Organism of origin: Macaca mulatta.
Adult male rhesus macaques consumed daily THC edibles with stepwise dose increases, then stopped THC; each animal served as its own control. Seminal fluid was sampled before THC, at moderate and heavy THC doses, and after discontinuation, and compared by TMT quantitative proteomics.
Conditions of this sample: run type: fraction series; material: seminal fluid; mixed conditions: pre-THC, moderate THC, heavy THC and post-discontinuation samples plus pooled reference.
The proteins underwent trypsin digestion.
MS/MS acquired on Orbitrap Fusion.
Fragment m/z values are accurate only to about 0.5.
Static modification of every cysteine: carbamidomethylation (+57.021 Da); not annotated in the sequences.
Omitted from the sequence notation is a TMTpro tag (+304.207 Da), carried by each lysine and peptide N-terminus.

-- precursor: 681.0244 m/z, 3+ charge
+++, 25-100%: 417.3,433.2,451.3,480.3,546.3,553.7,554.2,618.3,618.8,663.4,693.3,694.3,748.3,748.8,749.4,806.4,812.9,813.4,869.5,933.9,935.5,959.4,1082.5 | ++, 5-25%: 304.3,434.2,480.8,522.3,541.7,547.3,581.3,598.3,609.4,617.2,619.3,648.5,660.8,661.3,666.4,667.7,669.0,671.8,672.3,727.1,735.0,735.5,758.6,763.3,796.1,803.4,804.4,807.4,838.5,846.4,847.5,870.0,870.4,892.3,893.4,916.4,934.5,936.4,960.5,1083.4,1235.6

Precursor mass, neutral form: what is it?
2040.051 Da. Working: subtract the proton mass 1.00728 from the m/z, then multiply by 3.

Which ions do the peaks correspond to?
| m/z | ion |
|---|---|
| 304.3 | y2 |
| 417.3 | y3 |
| 546.3 | y4 |
| 693.3 | y5 |
| 806.4 | y6 |
| 935.5 | y7 |
| 1082.5 | y8 |
| 541.7 | y8²⁺ |
| 598.3 | y9²⁺ |
| 433.2 | b1 |
| 846.4 | b5 |
| 959.4 | b6 |
| 553.7 | b7²⁺ |
| 1235.6 | b8 |
| 618.3 | b8²⁺ |
| 748.3 | b10²⁺ |
| 812.9 | b11²⁺ |
| 869.5 | b12²⁺ |
| 933.9 | b13²⁺ |
| 609.4 | b8-H2O²⁺ |
| 434.2 | b1 M+1 |
| 547.3 | y4 M+1 |
| 694.3 | y5 M+1 |
| 807.4 | y6 M+1 |
| 936.4 | y7 M+1 |
| 960.5 | b6 M+1 |
| 1083.4 | y8 M+1 |

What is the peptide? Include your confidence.
- QPSNDLFEIFEIER (confidence 99%)

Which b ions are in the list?
b1, b5, b6, b7, b8, b10, b11, b12 and b13.

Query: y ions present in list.
y2, y3, y4, y5, y6, y7, y8 and y9.

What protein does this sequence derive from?
Nephronectin (NPNT, A0A1D5Q1N7), residues 435 to 448; number of other genes with the same peptide: 1.

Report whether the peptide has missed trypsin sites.
Zero missed sites.